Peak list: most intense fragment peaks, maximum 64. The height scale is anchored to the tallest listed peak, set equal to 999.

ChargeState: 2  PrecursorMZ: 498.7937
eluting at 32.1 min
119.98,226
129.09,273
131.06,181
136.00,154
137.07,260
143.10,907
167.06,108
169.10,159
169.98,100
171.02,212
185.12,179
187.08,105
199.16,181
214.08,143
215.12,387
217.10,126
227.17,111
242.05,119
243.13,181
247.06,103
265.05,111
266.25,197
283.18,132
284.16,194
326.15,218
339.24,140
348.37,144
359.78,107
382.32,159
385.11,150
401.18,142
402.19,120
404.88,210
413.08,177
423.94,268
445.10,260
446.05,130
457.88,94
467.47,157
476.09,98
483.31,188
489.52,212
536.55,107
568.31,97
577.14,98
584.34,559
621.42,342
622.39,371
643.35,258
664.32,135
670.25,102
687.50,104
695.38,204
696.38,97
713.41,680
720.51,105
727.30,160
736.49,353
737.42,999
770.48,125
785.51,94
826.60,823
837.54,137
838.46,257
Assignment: GLLETTVQK[+8.0142] [99%]
PTMs: a heavy SILAC label on K9; Elemental formula: C37[13C]6H77N9[15N]2O15; Precursor mass error: -1.4 ppm; Taxon: Homo sapiens; Neutral mass: 995.573 Da; Residues the ladder does not order: G1-L2, Q8-K9
Explained peaks:
m/z 137.07: y1-H2O
m/z 143.10: a2
m/z 171.02: b2
m/z 266.25: b3-H2O or y2-NH3
m/z 283.18: y2
m/z 284.16: b3
m/z 382.32: y3
m/z 483.31: y4
m/z 584.34: y5
m/z 695.38: y6-H2O
m/z 713.41: y6
m/z 826.60: y7

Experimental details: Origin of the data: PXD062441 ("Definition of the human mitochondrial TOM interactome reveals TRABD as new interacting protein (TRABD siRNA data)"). The sample under study is from Homo sapiens. The sample: strain: HEK293 Flp-In T-REx; material: whole cell lysate; medium: SILAC DMEM high glucose with 10% dialyzed FBS; time: 72 h after siRNA transfection; silac mix: TRABD siRNA versus non-targeting siRNA. Digestion of the proteins employed trypsin. Which instrument and fragmentation? Orbitrap Ascend and HCD. Low-resolution MS/MS; allow 0.5 m/z on fragment masses.